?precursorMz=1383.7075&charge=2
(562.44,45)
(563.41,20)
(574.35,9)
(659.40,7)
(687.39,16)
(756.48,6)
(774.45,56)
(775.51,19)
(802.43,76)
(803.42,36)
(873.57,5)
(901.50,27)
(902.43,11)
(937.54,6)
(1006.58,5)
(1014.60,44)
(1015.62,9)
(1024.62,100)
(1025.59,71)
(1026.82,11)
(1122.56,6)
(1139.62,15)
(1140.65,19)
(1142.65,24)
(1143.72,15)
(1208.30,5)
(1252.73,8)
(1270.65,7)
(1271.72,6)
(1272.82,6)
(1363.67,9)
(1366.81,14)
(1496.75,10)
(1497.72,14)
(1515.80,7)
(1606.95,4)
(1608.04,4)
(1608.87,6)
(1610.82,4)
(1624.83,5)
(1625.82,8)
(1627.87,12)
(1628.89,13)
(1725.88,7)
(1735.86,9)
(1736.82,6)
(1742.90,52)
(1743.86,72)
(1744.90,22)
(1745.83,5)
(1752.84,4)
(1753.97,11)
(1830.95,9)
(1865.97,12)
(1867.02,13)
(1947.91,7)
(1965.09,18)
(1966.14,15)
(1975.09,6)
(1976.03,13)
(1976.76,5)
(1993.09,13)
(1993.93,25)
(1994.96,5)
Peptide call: [TMT6plex]-ESQIDVLQQDELDSYPDSVK[TMT6plex] (confident)
PTMs: a TMT 6/10/11-plex tag on the N-terminus and a TMT 6/10/11-plex tag on K20 | Calculated monoisotopic mass: 2765.4013 Da | Error: -0.3 ppm | Bonds covered: 12 of 19
Peak labels:
(562.44,45) y3
(563.41,20) y3 isotope
(574.35,9) b3
(659.40,7) n/a
(687.39,16) b4
(756.48,6) y5-H2O
(774.45,56) y5
(775.51,19) y5 isotope
(802.43,76) b5
(803.42,36) b5 isotope
(873.57,5) a6
(901.50,27) b6
(902.43,11) b6 isotope
(937.54,6) y6
(1006.58,5) y7-H2O
(1014.60,44) b7
(1015.62,9) b7 isotope
(1024.62,100) y7
(1025.59,71) y7 isotope
(1026.82,11) n/a
(1122.56,6) y8-NH3
(1139.62,15) y8
(1140.65,19) n/a
(1142.65,24) b8
(1143.72,15) b8 isotope
(1208.30,5) n/a
(1252.73,8) y9 or b9-H2O
(1270.65,7) b9
(1271.72,6) b9 isotope
(1272.82,6) n/a
(1363.67,9) y10-H2O
(1366.81,14) n/a
(1496.75,10) y11
(1497.72,14) b11-NH3
(1515.80,7) n/a
(1606.95,4) y12-H2O
(1608.04,4) y12-H2O isotope
(1608.87,6) n/a
(1610.82,4) b12-NH3
(1624.83,5) y12
(1625.82,8) n/a
(1627.87,12) b12
(1628.89,13) b12 isotope
(1725.88,7) b13-NH3
(1735.86,9) y13-NH3
(1736.82,6) y13-NH3 isotope
(1742.90,52) b13
(1743.86,72) n/a
(1744.90,22) n/a
(1745.83,5) n/a
(1752.84,4) y13
(1753.97,11) n/a
(1830.95,9) n/a
(1865.97,12) y14
(1867.02,13) y14 isotope
(1947.91,7) y15-NH3
(1965.09,18) y15
(1966.14,15) y15 isotope
(1975.09,6) b15-H2O
(1976.03,13) b15-NH3
(1976.76,5) n/a
(1993.09,13) b15
(1993.93,25) n/a
(1994.96,5) n/a

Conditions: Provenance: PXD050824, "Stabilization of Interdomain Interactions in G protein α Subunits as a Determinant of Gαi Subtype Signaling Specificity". organism=Homo sapiens. Proteins were proteolysed with trypsin. Spectra were recorded on Orbitrap Fusion using CID fragmentation. Low-resolution MS/MS; allow 0.5 m/z on fragment masses.